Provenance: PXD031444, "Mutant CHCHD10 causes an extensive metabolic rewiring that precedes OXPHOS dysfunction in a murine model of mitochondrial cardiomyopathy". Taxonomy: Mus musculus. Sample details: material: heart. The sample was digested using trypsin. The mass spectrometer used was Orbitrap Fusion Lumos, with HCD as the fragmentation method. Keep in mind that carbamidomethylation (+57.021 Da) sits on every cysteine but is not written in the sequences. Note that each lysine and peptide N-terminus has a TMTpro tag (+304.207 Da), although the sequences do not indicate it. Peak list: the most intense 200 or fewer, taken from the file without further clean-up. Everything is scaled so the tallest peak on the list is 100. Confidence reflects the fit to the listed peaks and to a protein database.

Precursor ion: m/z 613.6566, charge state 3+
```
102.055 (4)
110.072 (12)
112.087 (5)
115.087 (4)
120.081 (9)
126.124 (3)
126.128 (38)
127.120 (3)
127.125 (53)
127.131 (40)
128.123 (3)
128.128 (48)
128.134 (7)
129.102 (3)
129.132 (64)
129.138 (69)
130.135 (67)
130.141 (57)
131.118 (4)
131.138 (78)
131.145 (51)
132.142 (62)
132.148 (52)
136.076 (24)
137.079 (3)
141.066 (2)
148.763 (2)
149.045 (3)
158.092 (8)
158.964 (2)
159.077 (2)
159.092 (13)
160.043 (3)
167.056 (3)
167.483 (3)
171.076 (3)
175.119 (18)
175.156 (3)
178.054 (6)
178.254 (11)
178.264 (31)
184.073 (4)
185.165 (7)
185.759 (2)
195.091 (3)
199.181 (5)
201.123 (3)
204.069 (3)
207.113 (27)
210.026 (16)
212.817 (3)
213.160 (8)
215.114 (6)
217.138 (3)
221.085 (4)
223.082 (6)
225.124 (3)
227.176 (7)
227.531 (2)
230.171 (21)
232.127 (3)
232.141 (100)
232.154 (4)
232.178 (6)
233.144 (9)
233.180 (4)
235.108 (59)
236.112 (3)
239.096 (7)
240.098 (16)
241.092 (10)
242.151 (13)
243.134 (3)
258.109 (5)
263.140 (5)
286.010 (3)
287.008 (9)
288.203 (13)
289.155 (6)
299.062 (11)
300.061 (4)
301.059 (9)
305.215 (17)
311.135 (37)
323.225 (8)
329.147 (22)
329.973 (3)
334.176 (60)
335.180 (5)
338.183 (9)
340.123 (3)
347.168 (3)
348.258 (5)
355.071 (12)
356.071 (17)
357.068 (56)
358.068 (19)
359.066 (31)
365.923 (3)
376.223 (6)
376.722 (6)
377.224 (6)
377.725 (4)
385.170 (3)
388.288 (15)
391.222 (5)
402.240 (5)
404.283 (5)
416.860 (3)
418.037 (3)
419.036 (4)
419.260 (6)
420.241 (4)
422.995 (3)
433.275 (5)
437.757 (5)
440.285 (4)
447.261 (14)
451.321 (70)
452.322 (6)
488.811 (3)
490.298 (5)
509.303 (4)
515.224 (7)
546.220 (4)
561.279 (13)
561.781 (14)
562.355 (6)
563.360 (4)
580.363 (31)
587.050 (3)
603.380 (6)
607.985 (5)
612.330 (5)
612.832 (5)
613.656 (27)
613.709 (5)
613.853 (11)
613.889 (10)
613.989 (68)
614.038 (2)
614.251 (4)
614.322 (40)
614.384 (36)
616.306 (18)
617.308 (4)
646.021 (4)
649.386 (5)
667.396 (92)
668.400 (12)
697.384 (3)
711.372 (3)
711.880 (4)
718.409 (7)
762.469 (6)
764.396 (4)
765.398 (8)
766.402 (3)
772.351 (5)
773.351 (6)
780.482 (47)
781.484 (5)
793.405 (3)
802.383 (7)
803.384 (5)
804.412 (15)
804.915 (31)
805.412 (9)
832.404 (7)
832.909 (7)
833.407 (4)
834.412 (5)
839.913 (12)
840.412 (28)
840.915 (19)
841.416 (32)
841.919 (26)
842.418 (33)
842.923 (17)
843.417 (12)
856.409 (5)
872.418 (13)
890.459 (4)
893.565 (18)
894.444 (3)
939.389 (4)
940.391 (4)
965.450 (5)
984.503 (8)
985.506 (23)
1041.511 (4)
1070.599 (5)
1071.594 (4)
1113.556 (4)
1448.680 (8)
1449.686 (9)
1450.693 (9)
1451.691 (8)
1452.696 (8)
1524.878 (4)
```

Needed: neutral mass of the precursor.
1837.948 Da, which is the difference m/z − 1.00728 multiplied by 3.

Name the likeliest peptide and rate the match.
GGAIDRYWPTADGR (prob. 0.99)

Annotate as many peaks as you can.
y2 = 232.141, reporter = 131.138, reporter = 129.138, reporter = 130.135, reporter = 129.132, reporter = 132.142, reporter = 130.141, reporter = 127.125, reporter = 132.148, reporter = 131.145, reporter = 128.128, reporter = 127.131, reporter = 126.128, p(3+) = 613.656, immonium Y = 136.076, y1 = 175.119, y6 = 616.306, cleaved tag = 305.215, b12(2+) = 804.412, y9(2+)+i = 561.781, y9(2+) = 561.279, immonium W = 159.092, y2+i = 233.144, y1-17 = 158.092, b5 = 718.409, reporter = 128.134, y7 = 802.383, y2-17 = 215.114, b2 = 419.260, b4 = 603.380, b3 = 490.298, y8 = 965.450, y7+i = 803.384, b6(2+) = 437.757, p-17(3+) = 607.985, immonium R-17 = 112.087, y6+i = 617.308, y3 = 347.168, reporter = 126.124, reporter = 128.123, reporter = 127.120, immonium Y+i = 137.079

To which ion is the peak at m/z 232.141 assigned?
The ion y2 accounts for m/z 232.141: the last 2 residues (GR), charge 1+.